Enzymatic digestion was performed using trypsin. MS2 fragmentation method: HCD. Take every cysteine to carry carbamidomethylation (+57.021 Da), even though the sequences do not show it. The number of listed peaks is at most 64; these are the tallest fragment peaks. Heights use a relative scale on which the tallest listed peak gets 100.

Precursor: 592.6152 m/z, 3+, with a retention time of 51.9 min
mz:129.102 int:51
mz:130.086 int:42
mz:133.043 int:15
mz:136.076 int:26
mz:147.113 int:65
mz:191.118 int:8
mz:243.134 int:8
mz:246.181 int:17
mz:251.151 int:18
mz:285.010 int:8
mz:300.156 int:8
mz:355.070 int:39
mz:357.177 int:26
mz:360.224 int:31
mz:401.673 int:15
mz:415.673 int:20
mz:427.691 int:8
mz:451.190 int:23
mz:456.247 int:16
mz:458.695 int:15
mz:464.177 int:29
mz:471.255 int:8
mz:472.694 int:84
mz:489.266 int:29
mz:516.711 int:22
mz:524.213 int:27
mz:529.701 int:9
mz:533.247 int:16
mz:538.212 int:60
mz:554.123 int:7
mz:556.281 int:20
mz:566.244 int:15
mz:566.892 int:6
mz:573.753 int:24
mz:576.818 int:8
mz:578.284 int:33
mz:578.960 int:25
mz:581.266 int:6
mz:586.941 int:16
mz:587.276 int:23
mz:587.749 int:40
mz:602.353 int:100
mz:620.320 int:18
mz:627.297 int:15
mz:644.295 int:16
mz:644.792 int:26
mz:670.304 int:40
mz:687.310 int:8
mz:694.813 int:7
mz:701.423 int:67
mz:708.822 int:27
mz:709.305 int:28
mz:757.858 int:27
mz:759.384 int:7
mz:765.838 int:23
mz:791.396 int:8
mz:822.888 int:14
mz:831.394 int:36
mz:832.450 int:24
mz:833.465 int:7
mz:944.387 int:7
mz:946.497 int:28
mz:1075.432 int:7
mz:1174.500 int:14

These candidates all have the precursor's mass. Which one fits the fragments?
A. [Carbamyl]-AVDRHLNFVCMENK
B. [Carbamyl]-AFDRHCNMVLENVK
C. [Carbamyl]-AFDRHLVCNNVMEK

B, i.e. [Carbamyl]-AFDRHCNMVLENVK. Matches (b and y ions) = 2 for A, 22 for B and 5 for C.

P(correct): 0.99
Matched peaks: y5 = 602.35, b7 2+ = 472.69, y6 = 701.42, y1 = 147.11, b8 2+ = 538.21, y1-H2O = 129.10, y1-NH3 = 130.09, b9 2+ = 587.75, b5 = 670.30, y13 2+ = 831.39, y3 = 360.22, b7-NH3 2+ = 464.18, y4 = 489.27, y8 = 946.50, b11 2+ = 708.82, y12 2+ = 757.86, int(LEN) = 357.18, y7 = 832.45, b12 2+ = 765.84, parent-NH3 3+ M+1 = 587.28, b6 2+ = 415.67, y2 = 246.18, parent-NH3 3+ = 586.94, b4 = 533.25, int(VLEN) = 456.25, b10 2+ = 644.30, imm. C(cam) = 133.04, y13-NH3 2+ = 822.89, b9 = 1174.50, b8-NH3 2+ = 529.70, y4-H2O = 471.26, int(LE) = 243.13, b7 = 944.39, b8 = 1075.43